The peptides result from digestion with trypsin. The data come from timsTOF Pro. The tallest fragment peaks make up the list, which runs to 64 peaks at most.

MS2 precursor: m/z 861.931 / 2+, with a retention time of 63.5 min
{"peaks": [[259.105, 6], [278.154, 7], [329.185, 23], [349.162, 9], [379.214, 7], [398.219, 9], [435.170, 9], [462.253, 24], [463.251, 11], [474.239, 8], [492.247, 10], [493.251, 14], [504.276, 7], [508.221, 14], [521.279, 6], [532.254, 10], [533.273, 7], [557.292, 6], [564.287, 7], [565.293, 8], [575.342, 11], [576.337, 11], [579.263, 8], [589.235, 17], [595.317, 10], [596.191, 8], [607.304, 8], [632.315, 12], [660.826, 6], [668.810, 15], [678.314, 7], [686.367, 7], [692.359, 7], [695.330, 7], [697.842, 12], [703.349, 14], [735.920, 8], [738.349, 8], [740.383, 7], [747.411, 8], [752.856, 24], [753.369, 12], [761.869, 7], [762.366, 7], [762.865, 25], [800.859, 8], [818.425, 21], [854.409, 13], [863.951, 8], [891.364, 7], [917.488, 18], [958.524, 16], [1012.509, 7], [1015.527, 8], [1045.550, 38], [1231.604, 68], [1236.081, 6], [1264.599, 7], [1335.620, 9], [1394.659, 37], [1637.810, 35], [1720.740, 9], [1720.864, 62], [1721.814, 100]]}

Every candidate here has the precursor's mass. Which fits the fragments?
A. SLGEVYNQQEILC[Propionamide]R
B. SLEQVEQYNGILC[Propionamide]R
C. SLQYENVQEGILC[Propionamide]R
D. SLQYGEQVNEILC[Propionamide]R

SLQYGEQVNEILC[Propionamide]R (D). Matched b and y ions stand at 5 for A, 6 for B, 10 for C and 13 for D.

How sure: 99%
Matched peaks:
| m/z | ion |
|---|---|
| 349.162 | y(2) |
| 462.253 | y(3) |
| 575.342 | y(4) |
| 818.425 | y(6) |
| 917.488 | y(7) |
| 1045.550 | y(8) |
| 1231.604 | y(10) |
| 1394.659 | y(11) |
| 697.842 | y(11)^2 |
| 761.869 | y(12)^2 |
| 329.185 | b(3) |
| 492.247 | b(4) |
| 678.314 | b(6) |
| 686.367 | y(5)-18 |
| 607.304 | y(10)-18^2 |
| 752.856 | y(12)-18^2 |
| 753.369 | y(12)-17^2 |
| 474.239 | b(4)-18 |
| 762.366 | y(12)^2 isotope |